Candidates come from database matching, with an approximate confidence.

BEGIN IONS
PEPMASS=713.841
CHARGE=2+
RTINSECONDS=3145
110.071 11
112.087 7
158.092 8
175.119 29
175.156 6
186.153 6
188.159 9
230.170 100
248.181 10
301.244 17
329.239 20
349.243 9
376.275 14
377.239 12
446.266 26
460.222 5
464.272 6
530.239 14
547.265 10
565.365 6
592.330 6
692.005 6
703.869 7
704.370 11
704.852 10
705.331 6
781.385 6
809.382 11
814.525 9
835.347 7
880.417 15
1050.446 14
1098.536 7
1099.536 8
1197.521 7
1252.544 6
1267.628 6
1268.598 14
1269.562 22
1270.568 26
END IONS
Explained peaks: 112.087 R-NH3 immonium, 158.092 y1-NH3, 175.119 y1, 230.170 intact tag, 349.243 a1, 377.239 b1, 464.272 b2, 530.239 y5-NH3, 547.265 y5, 592.330 b3, 705.331 prec-NH3^2, 781.385 a5, 809.382 b5, 835.347 y8, 880.417 b6, 1050.446 y10
Candidate peptides:
1) (tmt)-FSQGC(cam)APGSMR 0.99
Modified residues: a TMT 6/10/11-plex tag on the N-terminus and carbamidomethylation on C5 | Calculated mass: 1425.6696 Da | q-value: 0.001 | Precursor neutral mass: 1425.667 Da | Order not shown by the fragments: G4-C5, P7-M10

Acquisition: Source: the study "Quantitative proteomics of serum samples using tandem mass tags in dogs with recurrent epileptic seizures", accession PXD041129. The sample was sourced from Canis lupus. Serum proteomes of dogs were compared across four groups: healthy controls, idiopathic epilepsy with antiepileptic medication, idiopathic epilepsy without medication, and structural epilepsy. Samples were labeled with TMT six-plex and pooled with an internal standard. Conditions of this sample: material: serum. enzyme=trypsin. Data were collected on Q Exactive.